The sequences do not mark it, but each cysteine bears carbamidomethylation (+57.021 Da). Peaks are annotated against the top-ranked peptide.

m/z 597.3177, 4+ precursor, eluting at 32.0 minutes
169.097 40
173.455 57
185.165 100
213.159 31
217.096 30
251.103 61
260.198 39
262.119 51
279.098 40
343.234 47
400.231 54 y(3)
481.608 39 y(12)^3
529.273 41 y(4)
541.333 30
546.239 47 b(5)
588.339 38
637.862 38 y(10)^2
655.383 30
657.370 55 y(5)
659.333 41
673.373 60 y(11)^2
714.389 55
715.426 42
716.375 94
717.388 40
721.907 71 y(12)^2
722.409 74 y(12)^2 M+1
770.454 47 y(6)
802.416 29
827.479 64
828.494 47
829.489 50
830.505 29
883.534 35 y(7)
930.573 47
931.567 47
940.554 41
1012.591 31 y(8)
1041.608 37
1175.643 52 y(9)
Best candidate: KACDALGLDPAVYELLKEPQR
Probability: 0.99
Modified residues: only the fixed ones
Monoisotopic mass: 2385.2362 Da
Precursor error: +2.3 ppm
Bonds covered: 11 of 20
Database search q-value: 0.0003
Source protein: Glutamate dehydrogenase (gluD, D5RE87)
Protein's organism: Fusobacterium nucleatum
Order not fixed by the main ion series: K1-A5, L6-D9, P19-R21

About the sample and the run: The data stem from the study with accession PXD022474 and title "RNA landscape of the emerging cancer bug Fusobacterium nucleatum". Taxon: Fusobacterium nucleatum subsp. nucleatum ATCC 23726. The sample: strain: ATCC 23726. Protein cleavage by trypsin. MS2 spectra: HCD, acquired on Orbitrap Fusion.